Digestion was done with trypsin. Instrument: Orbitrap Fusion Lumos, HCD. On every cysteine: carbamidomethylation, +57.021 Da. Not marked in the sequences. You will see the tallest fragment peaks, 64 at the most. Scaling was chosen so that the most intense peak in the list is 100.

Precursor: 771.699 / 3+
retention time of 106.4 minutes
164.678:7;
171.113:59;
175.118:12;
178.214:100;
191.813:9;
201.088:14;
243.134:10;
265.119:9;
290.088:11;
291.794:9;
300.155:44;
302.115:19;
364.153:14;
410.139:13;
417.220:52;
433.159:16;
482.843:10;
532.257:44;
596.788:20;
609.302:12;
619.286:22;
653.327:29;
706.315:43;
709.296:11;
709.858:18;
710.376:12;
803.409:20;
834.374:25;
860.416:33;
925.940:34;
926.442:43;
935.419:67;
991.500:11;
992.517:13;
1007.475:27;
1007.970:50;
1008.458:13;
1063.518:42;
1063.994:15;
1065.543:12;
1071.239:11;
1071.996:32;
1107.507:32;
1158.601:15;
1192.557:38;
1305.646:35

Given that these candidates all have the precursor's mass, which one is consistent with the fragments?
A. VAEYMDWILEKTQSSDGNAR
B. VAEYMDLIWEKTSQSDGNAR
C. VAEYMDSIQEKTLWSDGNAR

VAEYMDWILEKTQSSDGNAR, choice A.

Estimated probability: 0.99
Explained peaks: {"935.419": "y9", "171.113": "b2", "417.220": "y4", "1007.970": "y17++ isotope", "532.257": "y5", "300.155": "b3", "926.442": "y16++ isotope", "706.315": "y7", "1063.518": "y10", "1192.557": "y11", "1305.646": "y12", "925.940": "y16++", "860.416": "y15++", "1107.507": "y19++", "1071.996": "y18++", "653.327": "y12++", "1007.475": "y17++", "834.374": "y8", "619.286": "y6", "596.788": "y11++", "302.115": "int(DW)", "709.858": "y13++", "433.159": "int(MDW)", "364.153": "int(AEY)", "201.088": "int(AE)", "410.139": "int(YMD)", "1008.458": "b8", "175.118": "y1", "709.296": "b6", "243.134": "int(LE)"}